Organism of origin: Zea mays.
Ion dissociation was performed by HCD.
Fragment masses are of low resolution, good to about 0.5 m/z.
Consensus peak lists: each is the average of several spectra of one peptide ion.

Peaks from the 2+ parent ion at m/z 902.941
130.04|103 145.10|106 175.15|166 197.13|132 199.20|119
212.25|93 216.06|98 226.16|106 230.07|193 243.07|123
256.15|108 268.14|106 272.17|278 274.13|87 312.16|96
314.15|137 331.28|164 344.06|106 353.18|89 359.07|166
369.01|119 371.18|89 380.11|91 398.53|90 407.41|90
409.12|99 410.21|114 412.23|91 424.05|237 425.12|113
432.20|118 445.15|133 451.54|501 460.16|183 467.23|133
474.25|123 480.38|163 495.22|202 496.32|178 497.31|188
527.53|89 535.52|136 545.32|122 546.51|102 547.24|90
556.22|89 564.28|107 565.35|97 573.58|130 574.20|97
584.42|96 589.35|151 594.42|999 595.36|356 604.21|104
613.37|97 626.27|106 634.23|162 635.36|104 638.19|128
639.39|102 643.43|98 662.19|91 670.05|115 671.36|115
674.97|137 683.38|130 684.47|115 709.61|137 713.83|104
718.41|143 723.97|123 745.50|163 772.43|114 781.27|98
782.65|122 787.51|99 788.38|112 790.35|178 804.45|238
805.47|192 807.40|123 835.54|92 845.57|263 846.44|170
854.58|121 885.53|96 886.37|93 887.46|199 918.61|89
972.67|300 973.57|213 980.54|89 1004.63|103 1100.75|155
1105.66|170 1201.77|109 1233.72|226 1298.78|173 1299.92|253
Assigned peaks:
ion	m/z
y1	175.15
y2	272.17
y4	497.31
y5	594.42
y7	804.45
y8++	451.54
y9	972.67
y10	1100.75
y11	1201.77
y12	1298.78
b2	243.07
b5	604.21
y7-NH3	787.51
b2-NH3	226.16
b4-H3PO4	409.12
a3	312.16
y5 M+1	595.36
y9 M+1	973.57
Leading candidate: QNPS(ph)PTQAPPLPPQPR, 98%
PTMs: phosphorylation on S4
Explained intensity: 29%